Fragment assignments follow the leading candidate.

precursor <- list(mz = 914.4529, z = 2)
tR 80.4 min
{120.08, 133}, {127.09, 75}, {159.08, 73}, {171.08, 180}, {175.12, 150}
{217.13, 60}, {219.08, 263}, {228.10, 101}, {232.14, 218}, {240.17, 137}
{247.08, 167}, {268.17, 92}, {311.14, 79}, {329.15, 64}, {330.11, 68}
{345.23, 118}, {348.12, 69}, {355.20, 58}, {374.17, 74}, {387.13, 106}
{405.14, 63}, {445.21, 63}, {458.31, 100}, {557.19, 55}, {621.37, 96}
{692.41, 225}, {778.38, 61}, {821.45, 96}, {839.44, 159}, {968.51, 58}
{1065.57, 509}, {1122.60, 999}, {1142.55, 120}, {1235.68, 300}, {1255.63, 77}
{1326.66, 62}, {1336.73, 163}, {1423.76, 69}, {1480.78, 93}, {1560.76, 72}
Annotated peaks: {"175.12": "y1", "232.14": "y2", "345.23": "y3", "458.31": "y4", "621.37": "y5", "692.41": "y6", "821.45": "y7", "968.51": "y8", "1065.57": "y9", "1122.60": "y10", "1235.68": "y11", "1336.73": "y12", "1423.76": "y13", "1480.78": "y14", "247.08": "b2", "348.12": "b3", "405.14": "b4", "330.11": "b3-H2O", "387.13": "b4-H2O", "219.08": "a2", "159.08": "int(TG)", "268.17": "int(LGP)", "374.17": "int(PFE)", "445.21": "int(PFEA)", "120.08": "F immonium"}
Match: DMTGSTLGPFEAYLIGR
Match confidence: 99%
Elemental formula: C81H126N20O26S; Calculated monoisotopic mass: 1826.8873 Da; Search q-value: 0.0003; Protein match: L-methionine gamma-lyase (megL, Q73KL7); Neutral mass: 1826.891 Da; Order not fixed by the main ion series: D1-M2

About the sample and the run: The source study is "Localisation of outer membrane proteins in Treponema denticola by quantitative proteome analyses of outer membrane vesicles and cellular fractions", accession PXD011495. Sampled organism(s): Treponema denticola ATCC 35405. Experimental condition: strain: ATCC 35405. Proteins were proteolysed with trypsin. The measurements used Q Exactive as the mass spectrometer and HCD for fragmentation.